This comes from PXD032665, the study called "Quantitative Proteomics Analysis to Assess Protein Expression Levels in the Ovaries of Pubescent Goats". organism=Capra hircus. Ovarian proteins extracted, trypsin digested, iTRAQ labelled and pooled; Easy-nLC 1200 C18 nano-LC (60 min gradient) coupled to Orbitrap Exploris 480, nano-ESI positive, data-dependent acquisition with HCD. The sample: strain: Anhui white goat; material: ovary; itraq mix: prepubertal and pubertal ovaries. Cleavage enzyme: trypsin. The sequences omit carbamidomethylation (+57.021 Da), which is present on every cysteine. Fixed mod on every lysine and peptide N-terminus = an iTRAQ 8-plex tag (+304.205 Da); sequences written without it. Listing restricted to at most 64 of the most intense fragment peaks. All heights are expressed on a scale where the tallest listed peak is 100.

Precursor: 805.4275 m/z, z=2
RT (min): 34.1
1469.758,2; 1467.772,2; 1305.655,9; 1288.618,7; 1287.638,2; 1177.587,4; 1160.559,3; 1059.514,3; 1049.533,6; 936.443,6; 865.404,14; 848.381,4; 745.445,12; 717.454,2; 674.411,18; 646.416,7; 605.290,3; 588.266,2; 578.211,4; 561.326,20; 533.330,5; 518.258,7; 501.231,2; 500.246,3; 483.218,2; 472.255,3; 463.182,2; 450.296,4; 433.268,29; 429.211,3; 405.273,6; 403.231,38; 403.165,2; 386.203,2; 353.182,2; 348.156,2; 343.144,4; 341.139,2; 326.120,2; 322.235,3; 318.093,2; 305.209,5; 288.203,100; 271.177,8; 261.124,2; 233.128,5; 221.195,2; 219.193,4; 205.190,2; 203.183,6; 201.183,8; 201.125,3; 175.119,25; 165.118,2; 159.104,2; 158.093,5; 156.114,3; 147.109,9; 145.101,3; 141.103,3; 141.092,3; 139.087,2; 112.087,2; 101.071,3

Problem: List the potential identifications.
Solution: QQLAPYSDDLR [99%]

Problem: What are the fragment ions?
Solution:
mz,ion
101.071,immonium Q
112.087,immonium R-NH3
158.093,y1-NH3
175.119,y1
233.128,int. PY-CO
261.124,int. PY
271.177,y2-NH3
288.203,y2
318.093,int. SDD
348.156,int. PYS
386.203,y3-NH3
403.231,y3
405.273,a1
433.268,b1
463.182,int. PYSD
500.246,y4-H2O
501.231,y4-NH3
518.258,y4
561.326,b2
578.211,int. PYSDD
588.266,y5-NH3
605.290,y5
646.416,a3
674.411,b3
848.381,y7-NH3
865.404,y7
936.443,y8
1049.533,y9
1160.559,y10-NH3
1177.587,y10

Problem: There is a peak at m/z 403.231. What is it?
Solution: The annotation at m/z 403.231 is y3, which stands for the last 3 residues (DLR), charge 1+.

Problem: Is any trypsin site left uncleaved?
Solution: No missed cleavages.

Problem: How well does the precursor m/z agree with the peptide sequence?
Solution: theoretical_mz=805.4280; error=-0.6 ppm.

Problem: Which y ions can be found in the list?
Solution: y1, y2, y3, y4, y5, y7, y8, y9 and y10.